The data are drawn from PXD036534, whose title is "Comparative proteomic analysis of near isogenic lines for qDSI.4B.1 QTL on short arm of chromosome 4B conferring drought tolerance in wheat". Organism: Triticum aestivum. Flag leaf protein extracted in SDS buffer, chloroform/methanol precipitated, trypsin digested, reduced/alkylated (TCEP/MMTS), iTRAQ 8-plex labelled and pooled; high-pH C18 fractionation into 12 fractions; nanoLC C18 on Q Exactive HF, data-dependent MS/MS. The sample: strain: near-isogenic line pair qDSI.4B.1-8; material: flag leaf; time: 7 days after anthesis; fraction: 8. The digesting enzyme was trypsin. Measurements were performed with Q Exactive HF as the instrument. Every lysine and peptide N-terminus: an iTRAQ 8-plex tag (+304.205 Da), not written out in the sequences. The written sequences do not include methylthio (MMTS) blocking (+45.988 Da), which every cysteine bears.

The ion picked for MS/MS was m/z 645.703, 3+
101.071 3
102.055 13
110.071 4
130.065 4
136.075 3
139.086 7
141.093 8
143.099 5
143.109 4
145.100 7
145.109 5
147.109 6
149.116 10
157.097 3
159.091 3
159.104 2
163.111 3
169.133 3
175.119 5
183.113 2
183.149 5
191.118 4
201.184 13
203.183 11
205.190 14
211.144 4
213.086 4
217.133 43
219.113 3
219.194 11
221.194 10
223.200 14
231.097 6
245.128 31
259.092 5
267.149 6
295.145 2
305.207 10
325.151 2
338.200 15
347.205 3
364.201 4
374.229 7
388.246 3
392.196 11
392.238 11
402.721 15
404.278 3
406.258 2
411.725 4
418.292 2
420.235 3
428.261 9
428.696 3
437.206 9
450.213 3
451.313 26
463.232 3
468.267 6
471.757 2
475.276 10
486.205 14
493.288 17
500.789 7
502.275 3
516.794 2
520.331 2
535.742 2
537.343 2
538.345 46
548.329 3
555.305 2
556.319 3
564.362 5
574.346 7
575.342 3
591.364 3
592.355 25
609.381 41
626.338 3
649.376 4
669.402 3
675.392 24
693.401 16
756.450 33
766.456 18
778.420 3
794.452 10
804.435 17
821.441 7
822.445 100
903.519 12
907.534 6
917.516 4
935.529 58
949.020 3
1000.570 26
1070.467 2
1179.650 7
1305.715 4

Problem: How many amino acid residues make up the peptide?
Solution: Residues: 12.

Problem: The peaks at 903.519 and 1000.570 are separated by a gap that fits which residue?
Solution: Observed 97.051, residue mass 97.053, matched to proline (P).

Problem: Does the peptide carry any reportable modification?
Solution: No, nothing to report.

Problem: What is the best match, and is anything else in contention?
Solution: STVTELPFFASK
Match probability: 0.99

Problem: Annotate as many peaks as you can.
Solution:
102.055  imm. E
183.149  internal LP-CO
191.118  internal FA-CO
211.144  internal LP
213.086  internal TE-H2O
217.133  internal PF-CO
219.113  internal FA
231.097  internal TE
245.128  internal PF
392.196  internal PFF
392.238  b1
451.313  y1
463.232  internal PFFA
475.276  b2-H2O
493.288  b2
500.789  y6^2+
520.331  y2-H2O
538.345  y2
548.329  y7-H2O^2+
564.362  a3
574.346  b3-H2O
592.355  b3
609.381  y3
675.392  b4-H2O
693.401  b4
756.450  y4
794.452  a5
804.435  b5-H2O
822.445  b5
903.519  y5
907.534  a6
917.516  b6-H2O
935.529  b6
1000.570  y6
1179.650  b8

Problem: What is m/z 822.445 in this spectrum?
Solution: The signal at m/z 822.445 corresponds to b5, namely the first 5 residues (STVTE), charge 1+.

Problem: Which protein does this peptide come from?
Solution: Malate dehydrogenase (LOC123147663, A0A3B5Z5T0), residues 284 to 295; number of other genes with the same peptide: 6.

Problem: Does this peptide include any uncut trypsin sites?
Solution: The peptide contains none.

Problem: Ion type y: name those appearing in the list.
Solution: y1, y2, y3, y4, y5 and y6.